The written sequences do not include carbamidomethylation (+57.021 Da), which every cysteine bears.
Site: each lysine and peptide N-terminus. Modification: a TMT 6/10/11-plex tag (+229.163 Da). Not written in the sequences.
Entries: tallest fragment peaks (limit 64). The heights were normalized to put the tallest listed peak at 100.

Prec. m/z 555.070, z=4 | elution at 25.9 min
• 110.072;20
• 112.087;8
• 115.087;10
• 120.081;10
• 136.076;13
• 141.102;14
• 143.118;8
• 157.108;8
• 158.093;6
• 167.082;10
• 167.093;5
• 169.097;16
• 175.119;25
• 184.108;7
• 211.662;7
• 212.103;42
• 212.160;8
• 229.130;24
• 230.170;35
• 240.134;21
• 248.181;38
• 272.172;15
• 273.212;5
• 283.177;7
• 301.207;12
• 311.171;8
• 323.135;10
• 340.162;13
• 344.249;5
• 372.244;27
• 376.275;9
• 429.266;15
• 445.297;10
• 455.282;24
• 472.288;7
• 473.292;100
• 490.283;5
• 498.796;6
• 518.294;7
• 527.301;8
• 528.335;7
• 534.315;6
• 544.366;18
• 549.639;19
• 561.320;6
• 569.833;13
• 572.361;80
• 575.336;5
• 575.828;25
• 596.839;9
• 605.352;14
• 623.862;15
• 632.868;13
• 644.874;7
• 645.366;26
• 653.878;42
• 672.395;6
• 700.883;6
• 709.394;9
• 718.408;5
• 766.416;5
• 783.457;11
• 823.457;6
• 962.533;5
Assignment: AATVPNQPAAAPARPFRPR
Certainty: firm
PTMs: only the fixed ones | Formula: C96[13C]4H162N31[15N]O25 | Monoisotopic mass: 2216.2493 Da | Neutral mass: 2216.251 Da | Residues the ladder does not order: P5-N6, P12-R14, F16-R17
What each peak is: 473.292 b3, 572.361 b4, 653.878 y12²⁺, 212.103 int. PN, 230.170 whole tag, 372.244 b2, 645.366 y12-NH3²⁺, 175.119 y1, 455.282 b3-H2O, 240.134 int. PAA, 544.366 a4, 169.097 int. PA, 272.172 y2, 141.102 int. PA-CO, 605.352 y11²⁺, 569.833 y10²⁺, 340.162 int. PNQ, 301.207 b1, 783.457 b6, 445.297 a3, 120.081 imm F, 709.394 y13-NH3²⁺, 596.839 y11-NH3²⁺, 311.171 int. VPN, 112.087 imm R-NH3, 157.108 y1-H2O, 184.108 int. PN-CO, 498.796 y8²⁺, 534.315 y9²⁺, 158.093 y1-NH3, 561.320 y10-NH3²⁺, 672.395 y5, 823.457 y15²⁺, 575.336 y4, 344.249 a2, 273.212 a1, 490.283 y8-NH3²⁺

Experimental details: The origin of the sample is Synechococcus elongatus PCC 7942 = FACHB-805. Experimental condition: strain: PCC 7942. Digestion protease: trypsin. The measurements were made on Q Exactive HF.